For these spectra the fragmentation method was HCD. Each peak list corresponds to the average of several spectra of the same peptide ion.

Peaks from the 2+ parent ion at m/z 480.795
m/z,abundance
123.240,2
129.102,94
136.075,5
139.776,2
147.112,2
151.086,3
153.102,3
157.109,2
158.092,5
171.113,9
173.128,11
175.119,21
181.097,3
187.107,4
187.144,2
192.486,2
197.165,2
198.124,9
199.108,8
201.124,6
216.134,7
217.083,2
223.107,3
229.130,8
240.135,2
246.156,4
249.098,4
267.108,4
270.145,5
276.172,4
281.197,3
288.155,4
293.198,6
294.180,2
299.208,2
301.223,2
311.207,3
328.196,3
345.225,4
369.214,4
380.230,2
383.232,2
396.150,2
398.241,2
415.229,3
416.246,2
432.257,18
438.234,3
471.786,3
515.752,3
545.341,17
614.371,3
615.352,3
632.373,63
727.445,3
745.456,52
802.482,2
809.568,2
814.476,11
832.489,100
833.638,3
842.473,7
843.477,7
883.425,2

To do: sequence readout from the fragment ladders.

For the precursor at m/z 480.795 in charge state 2+, the neutral mass is 959.575 Da.

y-ion series, C-terminus onward, starting at 19.018 (water plus a proton):
y1 175.119: +156.101 = R
y2 246.156: +71.037 = A
y3 345.225: +99.069 = V
y4 432.257: +87.032 = S
y5 545.341: +113.084 = L/I
y6 632.373: +87.032 = S
y7 745.456: +113.083 = L/I
y8 832.489: +87.033 = S
From the last y ion to the intact peptide (MH+): 128.09 = K

In the b series, reading runs from the N-terminus and begins at a proton (1.007):
b2 216.134: +215.127 = a gap consistent with K + S
b4 416.246: +200.112 = a gap consistent with L/I + S, or T + V

The peptide that matches is KSISISVAR, with a calculated mass of 959.576 Da. Telling L from I takes more than these masses.

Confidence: 99%
Assigned peaks:
  175.12 y1+
  246.16 y2+
  345.23 y3+
  432.26 y4+
  545.34 y5+
  632.37 y6+
  745.46 y7+
  832.49 y8+
  216.13 b2+
  416.25 b4+
  157.11 y1-H2O+
  158.09 y1-NH3+
  229.13 y2-NH3+
  328.20 y3-NH3+
  415.23 y4-NH3+
  615.35 y6-NH3+
  727.45 y7-H2O+
  814.48 y8-H2O+
  198.12 b2-H2O+
  199.11 b2-NH3+
  311.21 b3-H2O+
  398.24 b4-H2O+
  301.22 a3+
  471.79 p-H2O++
  171.11 VA internal
  173.13 SI-CO internal
  187.11 SV internal
  201.12 SI internal
  270.15 SIS-H2O internal
  288.16 SIS internal